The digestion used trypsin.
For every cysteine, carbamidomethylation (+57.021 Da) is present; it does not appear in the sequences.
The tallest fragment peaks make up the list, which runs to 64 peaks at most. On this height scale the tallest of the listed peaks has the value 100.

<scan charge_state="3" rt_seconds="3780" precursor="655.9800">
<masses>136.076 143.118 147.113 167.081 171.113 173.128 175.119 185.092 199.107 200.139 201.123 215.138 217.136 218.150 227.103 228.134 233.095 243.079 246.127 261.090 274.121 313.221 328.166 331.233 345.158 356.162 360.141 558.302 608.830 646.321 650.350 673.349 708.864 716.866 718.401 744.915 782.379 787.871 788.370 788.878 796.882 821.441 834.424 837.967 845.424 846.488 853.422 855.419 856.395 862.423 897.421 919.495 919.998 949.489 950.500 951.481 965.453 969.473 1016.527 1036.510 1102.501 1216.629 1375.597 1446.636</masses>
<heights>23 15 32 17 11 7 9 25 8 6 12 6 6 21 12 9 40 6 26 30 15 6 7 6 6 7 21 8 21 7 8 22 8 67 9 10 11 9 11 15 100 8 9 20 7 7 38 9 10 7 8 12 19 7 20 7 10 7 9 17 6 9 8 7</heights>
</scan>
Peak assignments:
147.113 y1 +K
218.150 y2 +A
331.233 y3 +L
1016.527 y9
558.302 y10 2+ +V
608.830 y11 2+ +T
673.349 y12 2+ +E
716.866 y13 2+ +S
796.882 y14 2+ +C
853.422 y15 2+ +I
261.090 b2 +EM
200.139 y2-H2O
201.123 y2-NH3
313.221 y3-H2O
787.871 y14-H2O 2+
788.370 y14-NH3 2+
243.079 b2-H2O
356.162 b3-H2O
233.095 a2
246.127 internal-IC-CO
274.121 internal-IC
788.878 y14-NH3 2+ M+1
Peptide call: EMICSETVEEREAALAK, probability 99%
Mods: only the fixed ones
Formula: C80H136N22O31S2
Calculated mass: 1964.9183 Da
Share of listed intensity explained: 53%
Residues whose order the peaks leave open: E1-M2, E9-A14